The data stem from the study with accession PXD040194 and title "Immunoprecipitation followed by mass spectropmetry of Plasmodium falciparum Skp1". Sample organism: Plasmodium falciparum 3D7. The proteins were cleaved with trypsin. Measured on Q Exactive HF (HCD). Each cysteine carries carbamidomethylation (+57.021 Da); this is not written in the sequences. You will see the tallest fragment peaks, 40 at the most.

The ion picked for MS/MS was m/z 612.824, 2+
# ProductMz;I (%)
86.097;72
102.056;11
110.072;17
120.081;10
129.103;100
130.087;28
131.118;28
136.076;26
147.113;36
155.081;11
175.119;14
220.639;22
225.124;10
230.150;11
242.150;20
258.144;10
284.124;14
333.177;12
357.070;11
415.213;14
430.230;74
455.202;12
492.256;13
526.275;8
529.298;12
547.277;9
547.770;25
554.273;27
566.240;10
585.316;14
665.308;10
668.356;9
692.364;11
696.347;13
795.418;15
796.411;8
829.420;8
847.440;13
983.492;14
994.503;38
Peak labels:
m/z 147.113: y1
m/z 333.177: y3
m/z 430.230: y4
m/z 529.298: y5
m/z 692.364: y6
m/z 829.420: y7
m/z 415.213: y7++
m/z 983.492: y9
m/z 492.256: y9++
m/z 242.150: b2
m/z 696.347: b6
m/z 795.418: b7
m/z 129.103: y1-H2O
m/z 130.087: y1-NH3
m/z 258.144: y2-H2O
m/z 547.277: y10-H2O++
m/z 547.770: y10-NH3++
m/z 225.124: b2-NH3
m/z 668.356: a6
m/z 155.081: GP internal
m/z 284.124: PGE internal
m/z 455.202: GPHY internal
m/z 86.097: immonium L/I
m/z 102.056: immonium E
m/z 110.072: immonium H
m/z 136.076: immonium Y
Putative peptide: IQGPHYVPGEK (0.99)
Molecular formula: C56H85N15O16 | Calculated monoisotopic mass: 1223.6299 Da | Matched intensity: 73% | Backbone bonds with an ion: 7 of 10 | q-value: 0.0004 | Protein match: Elongation factor 2 (PF3D7_1451100, Q8IKW5) | Location: 403-413